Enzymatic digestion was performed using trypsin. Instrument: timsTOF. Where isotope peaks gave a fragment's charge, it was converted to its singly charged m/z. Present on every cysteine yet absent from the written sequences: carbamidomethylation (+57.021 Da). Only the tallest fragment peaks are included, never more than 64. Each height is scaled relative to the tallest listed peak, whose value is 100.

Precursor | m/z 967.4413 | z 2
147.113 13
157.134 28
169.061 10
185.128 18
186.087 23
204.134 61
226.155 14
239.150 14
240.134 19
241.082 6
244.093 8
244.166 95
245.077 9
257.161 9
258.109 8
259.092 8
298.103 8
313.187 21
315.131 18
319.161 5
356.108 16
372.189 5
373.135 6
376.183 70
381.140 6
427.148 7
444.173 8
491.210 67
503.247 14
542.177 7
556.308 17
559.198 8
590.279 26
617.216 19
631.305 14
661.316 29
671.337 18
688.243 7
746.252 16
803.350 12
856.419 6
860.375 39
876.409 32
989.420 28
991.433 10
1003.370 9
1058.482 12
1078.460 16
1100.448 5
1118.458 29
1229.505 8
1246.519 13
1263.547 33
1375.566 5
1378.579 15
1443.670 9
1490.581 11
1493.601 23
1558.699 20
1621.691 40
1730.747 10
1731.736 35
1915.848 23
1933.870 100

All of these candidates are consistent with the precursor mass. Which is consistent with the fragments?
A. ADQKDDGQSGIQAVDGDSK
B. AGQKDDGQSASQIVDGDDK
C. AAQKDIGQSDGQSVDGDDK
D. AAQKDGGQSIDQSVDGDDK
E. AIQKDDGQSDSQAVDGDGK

E fits best. b and y ions that find a matching peak: 3 for A, 1 for B, 1 for C, 1 for D and 23 for E.

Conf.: 0.99
Matched peaks: 147.113 -> y1, 157.134 -> a2, 185.128 -> b2, 186.087 -> int(GQ), 204.134 -> y2, 257.161 -> int(QK), 313.187 -> b3, 319.161 -> y3, 372.189 -> int(QKD), 376.183 -> y4, 491.210 -> y5, 556.308 -> b5, 590.279 -> y6, 661.316 -> y7, 671.337 -> b6, 856.419 -> b8, 876.409 -> y9, 991.433 -> y10, 1058.482 -> b10, 1078.460 -> y11, 1246.519 -> y13-17, 1263.547 -> y13, 1378.579 -> y14, 1443.670 -> b14, 1493.601 -> y15, 1558.699 -> b15, 1621.691 -> y16, 1730.747 -> b17, 1731.736 -> y17-18, 1933.870 -> precursor